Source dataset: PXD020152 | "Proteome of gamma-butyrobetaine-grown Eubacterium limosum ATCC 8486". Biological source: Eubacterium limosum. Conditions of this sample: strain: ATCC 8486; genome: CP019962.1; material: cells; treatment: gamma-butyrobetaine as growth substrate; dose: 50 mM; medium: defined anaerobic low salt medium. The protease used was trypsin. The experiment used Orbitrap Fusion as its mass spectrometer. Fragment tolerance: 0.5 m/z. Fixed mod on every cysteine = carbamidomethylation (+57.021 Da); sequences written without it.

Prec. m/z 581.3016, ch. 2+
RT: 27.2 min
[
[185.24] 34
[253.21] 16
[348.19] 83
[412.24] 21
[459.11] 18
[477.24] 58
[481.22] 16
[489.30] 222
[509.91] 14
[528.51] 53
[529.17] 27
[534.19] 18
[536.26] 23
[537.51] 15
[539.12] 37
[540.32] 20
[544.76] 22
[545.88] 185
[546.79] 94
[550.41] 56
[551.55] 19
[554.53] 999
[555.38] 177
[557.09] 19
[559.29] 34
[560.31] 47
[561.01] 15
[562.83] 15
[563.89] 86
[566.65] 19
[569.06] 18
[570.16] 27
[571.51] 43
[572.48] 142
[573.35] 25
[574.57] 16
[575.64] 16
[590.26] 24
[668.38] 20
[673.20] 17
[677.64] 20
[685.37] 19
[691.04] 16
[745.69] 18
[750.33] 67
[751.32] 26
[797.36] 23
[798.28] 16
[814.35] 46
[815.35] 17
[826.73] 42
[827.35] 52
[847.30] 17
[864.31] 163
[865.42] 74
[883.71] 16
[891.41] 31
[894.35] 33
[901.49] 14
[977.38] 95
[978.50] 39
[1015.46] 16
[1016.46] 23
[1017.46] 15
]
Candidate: ALLNCLESNK [very strong]
Monoisotopic mass: 1160.5860 Da | Mass error: +2.3 ppm | Intensity explained: 36% | Protein match: Carbamoyl phosphate synthase large chain (carB, A0ABT5UR16) | Precursor neutral mass: 1160.589 Da | Order not fixed by the main ion series: S8-K10
Peak assignments:
mz,ion
489.30,y8^2+
545.88,y9^2+
864.31,y7
572.48,precursor-H2O^2+
977.38,y8
348.19,y3
865.42,y7 iso1
750.33,y6
477.24,y4
814.35,b7
978.50,y8 iso1
185.24,b2
751.32,y6 iso1
590.26,y5
797.36,b7-NH3
412.24,b4
668.38,b6-NH3
815.35,b7 iso1